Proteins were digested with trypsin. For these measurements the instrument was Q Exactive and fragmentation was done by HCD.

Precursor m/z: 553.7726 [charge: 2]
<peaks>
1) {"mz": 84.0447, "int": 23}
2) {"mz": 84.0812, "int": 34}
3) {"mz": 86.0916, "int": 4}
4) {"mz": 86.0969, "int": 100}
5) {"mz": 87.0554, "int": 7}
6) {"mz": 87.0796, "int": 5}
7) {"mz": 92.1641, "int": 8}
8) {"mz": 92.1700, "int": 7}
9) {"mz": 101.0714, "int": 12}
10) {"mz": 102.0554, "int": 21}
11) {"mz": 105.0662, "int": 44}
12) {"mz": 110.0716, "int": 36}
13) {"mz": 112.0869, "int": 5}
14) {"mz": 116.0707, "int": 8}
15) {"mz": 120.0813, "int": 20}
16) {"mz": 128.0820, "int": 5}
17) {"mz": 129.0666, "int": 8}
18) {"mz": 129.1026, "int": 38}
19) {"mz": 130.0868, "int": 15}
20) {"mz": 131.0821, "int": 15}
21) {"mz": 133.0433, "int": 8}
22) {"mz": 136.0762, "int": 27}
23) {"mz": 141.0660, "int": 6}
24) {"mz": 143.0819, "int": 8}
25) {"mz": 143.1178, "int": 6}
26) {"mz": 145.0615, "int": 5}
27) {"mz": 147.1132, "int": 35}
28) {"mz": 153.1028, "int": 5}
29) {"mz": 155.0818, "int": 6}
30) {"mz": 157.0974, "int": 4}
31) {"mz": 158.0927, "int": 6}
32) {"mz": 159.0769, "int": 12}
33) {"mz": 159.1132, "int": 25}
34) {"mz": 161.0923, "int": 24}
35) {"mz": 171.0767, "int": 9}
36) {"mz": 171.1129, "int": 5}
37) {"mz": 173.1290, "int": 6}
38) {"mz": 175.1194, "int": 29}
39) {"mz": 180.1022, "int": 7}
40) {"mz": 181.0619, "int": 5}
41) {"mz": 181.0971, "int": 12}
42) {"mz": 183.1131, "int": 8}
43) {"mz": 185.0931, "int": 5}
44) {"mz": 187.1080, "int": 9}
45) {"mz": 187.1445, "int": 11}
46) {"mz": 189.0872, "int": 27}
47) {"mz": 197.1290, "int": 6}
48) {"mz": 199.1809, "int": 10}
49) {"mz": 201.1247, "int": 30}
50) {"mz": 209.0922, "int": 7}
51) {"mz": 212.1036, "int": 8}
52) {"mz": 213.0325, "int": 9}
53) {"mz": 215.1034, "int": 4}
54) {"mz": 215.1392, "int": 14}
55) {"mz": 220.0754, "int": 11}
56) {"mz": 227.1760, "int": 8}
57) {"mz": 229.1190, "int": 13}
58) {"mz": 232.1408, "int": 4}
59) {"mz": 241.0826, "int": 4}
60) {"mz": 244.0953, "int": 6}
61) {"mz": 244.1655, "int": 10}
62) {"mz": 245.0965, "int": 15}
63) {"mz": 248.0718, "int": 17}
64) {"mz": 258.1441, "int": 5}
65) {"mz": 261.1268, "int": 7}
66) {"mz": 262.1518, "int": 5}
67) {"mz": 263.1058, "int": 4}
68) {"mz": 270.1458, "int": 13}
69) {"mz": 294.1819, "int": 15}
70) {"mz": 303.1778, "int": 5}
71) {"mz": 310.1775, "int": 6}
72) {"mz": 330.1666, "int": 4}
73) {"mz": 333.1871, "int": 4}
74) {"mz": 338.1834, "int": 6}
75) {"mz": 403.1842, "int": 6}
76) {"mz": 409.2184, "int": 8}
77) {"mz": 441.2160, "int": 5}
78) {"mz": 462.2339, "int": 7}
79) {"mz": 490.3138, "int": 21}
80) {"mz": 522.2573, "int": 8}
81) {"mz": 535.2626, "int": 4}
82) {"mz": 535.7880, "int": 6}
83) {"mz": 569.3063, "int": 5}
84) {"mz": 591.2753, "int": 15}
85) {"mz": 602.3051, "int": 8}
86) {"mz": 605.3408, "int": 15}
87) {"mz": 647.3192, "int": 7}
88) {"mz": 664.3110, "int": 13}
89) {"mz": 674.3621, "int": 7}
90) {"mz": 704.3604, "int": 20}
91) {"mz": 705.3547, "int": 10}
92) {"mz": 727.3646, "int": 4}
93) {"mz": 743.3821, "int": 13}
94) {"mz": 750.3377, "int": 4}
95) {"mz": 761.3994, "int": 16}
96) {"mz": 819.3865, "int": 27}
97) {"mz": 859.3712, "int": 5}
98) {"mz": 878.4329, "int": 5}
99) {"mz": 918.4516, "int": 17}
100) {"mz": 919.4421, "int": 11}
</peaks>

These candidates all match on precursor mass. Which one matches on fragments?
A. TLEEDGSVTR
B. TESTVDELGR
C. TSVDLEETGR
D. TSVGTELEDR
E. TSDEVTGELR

Answer: C

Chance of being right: 0.99
Marked peaks:
  86.0969 imm(L/I)
  175.1194 y1
  189.0872 b2
  819.3865 y7
  161.0923 a2
  84.0447 imm(E-18)
  102.0554 imm(E)
  704.3604 y6
  918.4516 y8
  591.2753 y5
  270.1458 b3-18
  171.0767 b2-18
  462.2339 y4
  403.1842 b4
  158.0927 y1-17
  112.0869 imm(R-17)
  333.1871 y3
  232.1408 y2